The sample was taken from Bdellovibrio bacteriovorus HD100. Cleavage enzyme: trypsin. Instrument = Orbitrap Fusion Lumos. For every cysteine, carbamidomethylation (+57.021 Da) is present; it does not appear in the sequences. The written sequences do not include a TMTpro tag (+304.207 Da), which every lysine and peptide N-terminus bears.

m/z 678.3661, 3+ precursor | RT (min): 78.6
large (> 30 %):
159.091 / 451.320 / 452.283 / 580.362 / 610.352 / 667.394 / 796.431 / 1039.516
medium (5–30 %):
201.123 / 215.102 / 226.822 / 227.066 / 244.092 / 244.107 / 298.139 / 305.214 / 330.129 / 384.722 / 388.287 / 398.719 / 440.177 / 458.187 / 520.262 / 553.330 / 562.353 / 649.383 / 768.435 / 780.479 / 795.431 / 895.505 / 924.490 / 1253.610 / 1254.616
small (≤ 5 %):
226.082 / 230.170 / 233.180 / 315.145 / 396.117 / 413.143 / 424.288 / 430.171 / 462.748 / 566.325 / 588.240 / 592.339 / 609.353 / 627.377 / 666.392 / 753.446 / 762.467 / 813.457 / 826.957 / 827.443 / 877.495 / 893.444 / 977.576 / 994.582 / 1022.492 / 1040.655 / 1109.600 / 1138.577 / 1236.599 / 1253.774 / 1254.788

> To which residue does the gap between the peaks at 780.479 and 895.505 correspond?
Subtraction gives 115.026, which matches the residue mass of aspartate (D) (115.027).

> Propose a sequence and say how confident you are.
FTGWQDVDLSEK (prob. 99%)

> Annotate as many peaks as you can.
  159.091 immonium W
  201.123 internal LS
  215.102 internal DV
  244.092 internal QD
  244.107 internal GW
  305.214 intact tag
  315.145 internal WQ
  330.129 internal DVD
  424.288 a(1)
  430.171 internal WQD
  451.320 y(1)
  452.283 b(1)
  458.187 internal QDVD
  553.330 b(2)
  562.353 y(2)-H2O
  580.362 y(2)
  592.339 b(3)-H2O
  610.352 b(3)
  649.383 y(3)-H2O
  667.394 y(3)
  762.467 y(4)-H2O
  768.435 a(4)
  780.479 y(4)
  796.431 b(4)
  877.495 y(5)-H2O
  895.505 y(5)
  924.490 b(5)
  994.582 y(6)
  1022.492 b(6)-NH3
  1039.516 b(6)
  1109.600 y(7)
  1138.577 b(7)
  1253.610 b(8)
  1254.616 b(8) M+1

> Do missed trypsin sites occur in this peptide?
Zero.

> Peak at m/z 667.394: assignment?
The m/z 667.394 peak is y(3), meaning the last 3 residues (SEK), charge 1+.